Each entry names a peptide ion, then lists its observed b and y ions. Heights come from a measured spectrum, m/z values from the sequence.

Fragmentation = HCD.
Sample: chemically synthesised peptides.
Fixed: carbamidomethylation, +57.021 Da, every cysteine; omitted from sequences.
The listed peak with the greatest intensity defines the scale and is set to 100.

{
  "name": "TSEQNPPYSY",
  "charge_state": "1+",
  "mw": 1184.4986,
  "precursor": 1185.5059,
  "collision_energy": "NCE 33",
  "ms2": [[269.11, 2, "y2"], [432.18, 2, "y3"], [446.19, 2, "b4"], [529.23, 13, "y4"], [560.23, 2, "b5"], [626.28, 100, "y5"], [657.28, 2, "b6"], [917.40, 1, "b8"]]
}

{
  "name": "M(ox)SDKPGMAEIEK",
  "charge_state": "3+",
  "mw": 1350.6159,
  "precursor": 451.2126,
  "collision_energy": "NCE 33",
  "ms2": [[147.11, 47, "y1"], [235.07, 5, "b2"], [276.16, 29, "y2"], [295.16, 2, "y5(2+)"], [350.10, 2, "b3"], [360.68, 2, "y6(2+)"], [389.24, 37, "y3"], [417.68, 2, "b8(2+)"], [437.72, 24, "y8(2+)"], [478.20, 2, "b4"], [501.77, 18, "y9(2+)"], [518.28, 37, "y4"], [559.28, 8, "y10(2+)"], [589.32, 63, "y5"], [602.80, 9, "y11(2+)"], [632.27, 3, "b6"], [720.36, 8, "y6"], [763.31, 2, "b7"], [777.38, 22, "y7"], [834.35, 2, "b8"], [874.43, 100, "y8"], [963.39, 4, "b9"]]
}

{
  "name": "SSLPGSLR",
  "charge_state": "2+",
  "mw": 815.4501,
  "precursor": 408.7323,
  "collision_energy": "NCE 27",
  "ms2": [[175.07, 5, "b2"], [175.12, 2, "y1"], [265.16, 45, "y5(2+)"], [321.70, 5, "y6(2+)"], [375.24, 1, "y3"], [432.26, 9, "y4"], [529.31, 100, "y5"], [642.39, 5, "y6"]]
}

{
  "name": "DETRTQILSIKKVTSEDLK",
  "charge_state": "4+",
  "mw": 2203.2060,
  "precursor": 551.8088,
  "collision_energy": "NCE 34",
  "ms2": [[147.11, 95, "y1"], [245.08, 23, "b2"], [260.20, 100, "y2"], [366.17, 11, "b6(2+)"], [375.22, 6, "y3"], [422.71, 3, "b7(2+)"], [454.27, 5, "y12(3+)"], [460.26, 6, "y8(2+)"], [504.27, 6, "y4"], [524.31, 20, "y9(2+)"], [567.66, 5, "b15(3+)"], [580.85, 8, "y10(2+)"], [591.30, 11, "y5"], [603.27, 5, "b5"], [624.36, 52, "y11(2+)"], [643.36, 13, "b11(2+)"], [649.01, 14, "b17(3+)"], [654.05, 44, "y17(3+)"], [680.91, 39, "y12(2+)"], [692.35, 23, "y6"], [697.07, 6, "y18(3+)"], [731.33, 47, "b6"], [737.45, 11, "y13(2+)"], [791.41, 20, "y7"], [844.42, 26, "b7"], [850.98, 11, "b15(2+)"], [915.50, 9, "b16(2+)"], [919.51, 21, "y8"], [1047.60, 8, "y9"]]
}

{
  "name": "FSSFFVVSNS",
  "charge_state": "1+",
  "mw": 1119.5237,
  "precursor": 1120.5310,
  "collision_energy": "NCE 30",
  "ms2": [[235.11, 66, "b2"], [307.12, 26, "y3"], [322.14, 62, "b3"], [469.21, 100, "b4"], [616.28, 51, "b5"], [715.34, 55, "b6"]]
}